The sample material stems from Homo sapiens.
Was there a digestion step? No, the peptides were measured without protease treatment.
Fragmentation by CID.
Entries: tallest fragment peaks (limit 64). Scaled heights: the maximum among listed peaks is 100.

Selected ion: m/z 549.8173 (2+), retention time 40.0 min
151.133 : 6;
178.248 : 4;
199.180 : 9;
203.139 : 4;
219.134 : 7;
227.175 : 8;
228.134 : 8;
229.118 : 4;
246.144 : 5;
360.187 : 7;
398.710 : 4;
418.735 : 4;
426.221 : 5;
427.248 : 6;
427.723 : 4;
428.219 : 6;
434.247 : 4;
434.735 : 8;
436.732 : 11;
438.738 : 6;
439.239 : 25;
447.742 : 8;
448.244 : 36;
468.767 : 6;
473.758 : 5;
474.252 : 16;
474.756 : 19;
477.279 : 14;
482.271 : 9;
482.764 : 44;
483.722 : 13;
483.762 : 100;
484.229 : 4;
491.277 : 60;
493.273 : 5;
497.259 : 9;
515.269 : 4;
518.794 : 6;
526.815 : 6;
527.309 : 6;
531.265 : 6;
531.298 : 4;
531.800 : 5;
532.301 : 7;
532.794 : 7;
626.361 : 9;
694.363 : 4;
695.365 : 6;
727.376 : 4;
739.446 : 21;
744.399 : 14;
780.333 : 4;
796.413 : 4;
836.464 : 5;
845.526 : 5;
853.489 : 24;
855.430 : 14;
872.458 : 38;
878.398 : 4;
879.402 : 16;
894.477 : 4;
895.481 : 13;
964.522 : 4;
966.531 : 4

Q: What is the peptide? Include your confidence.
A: {"ILQDRLNQV": 0.99}

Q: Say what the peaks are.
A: y2 = 246.144, y3 = 360.187, y6 = 744.399, y7 = 872.458, y7(2+) = 436.732, y8(2+) = 493.273, b2 = 227.175, b5 = 626.361, b6 = 739.446, b7 = 853.489, b7(2+) = 427.248, b8(2+) = 491.277, y2-H2O = 228.134, y2-NH3 = 229.118, y6-NH3 = 727.376, y7-NH3 = 855.430, y7-H2O(2+) = 427.723, y7-NH3(2+) = 428.219, b7-NH3 = 836.464, b7-NH3(2+) = 418.735, b8-NH3 = 964.522, b8-H2O(2+) = 482.271, b8-NH3(2+) = 482.764, a2 = 199.180

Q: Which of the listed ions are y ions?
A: y2, y3, y6, y7 and y8.